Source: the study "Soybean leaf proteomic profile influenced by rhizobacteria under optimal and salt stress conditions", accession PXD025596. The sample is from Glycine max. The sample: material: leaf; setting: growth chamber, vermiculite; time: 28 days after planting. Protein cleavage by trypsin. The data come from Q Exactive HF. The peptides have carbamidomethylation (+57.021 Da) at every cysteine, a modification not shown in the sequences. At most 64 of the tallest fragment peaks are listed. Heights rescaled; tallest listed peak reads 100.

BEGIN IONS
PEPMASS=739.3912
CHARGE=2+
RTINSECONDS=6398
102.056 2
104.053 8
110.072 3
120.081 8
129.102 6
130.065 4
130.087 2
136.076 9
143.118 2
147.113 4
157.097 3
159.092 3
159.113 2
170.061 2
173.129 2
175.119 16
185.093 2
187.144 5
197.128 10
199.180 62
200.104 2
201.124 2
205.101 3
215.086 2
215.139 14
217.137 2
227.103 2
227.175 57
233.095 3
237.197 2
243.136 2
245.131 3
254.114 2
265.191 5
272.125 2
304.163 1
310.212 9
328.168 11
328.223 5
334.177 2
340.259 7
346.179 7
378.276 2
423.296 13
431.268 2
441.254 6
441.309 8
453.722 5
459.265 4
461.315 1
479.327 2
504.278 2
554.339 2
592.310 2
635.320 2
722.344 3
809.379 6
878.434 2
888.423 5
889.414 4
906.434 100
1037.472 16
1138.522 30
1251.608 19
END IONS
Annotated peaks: y1 (175.119) | y2 (304.163) | y4 (504.278) | y5 (635.320) | y6 (722.344) | y7 (809.379) | y8 (906.434) | y8++ (453.722) | y9 (1037.472) | y10 (1138.522) | y11 (1251.608) | b2 (227.175) | b3 (340.259) | b4 (441.309) | y8-H2O (888.423) | y8-NH3 (889.414) | b4-H2O (423.296) | b5-H2O (554.339) | a2 (199.180) | int(PS-CO) (157.097) | int(SL-CO) (173.129) | int(PS) (185.093) | int(IT-CO) (187.144) | int(IT-H2O) (197.128) | int(SL) (201.124) | int(TM-CO) (205.101) | int(TM-H2O) (215.086) | int(IT) (215.139) | int(TM) (233.095) | int(LE) (243.136) | int(PSS-H2O) (254.114) | int(PSS) (272.125) | int(IIT-H2O) (310.212) | int(ITM-H2O) (328.168) | int(IIT) (328.223) | int(ITM) (346.179) | int(IITM) (459.265) | E immonium (102.056) | M immonium (104.053)
Matches: {"LIITMPSSMSLER": "99%"}
Elemental formula: C63H112N16O20S2; Calculated mass: 1476.7680 Da; Explained intensity: 85%; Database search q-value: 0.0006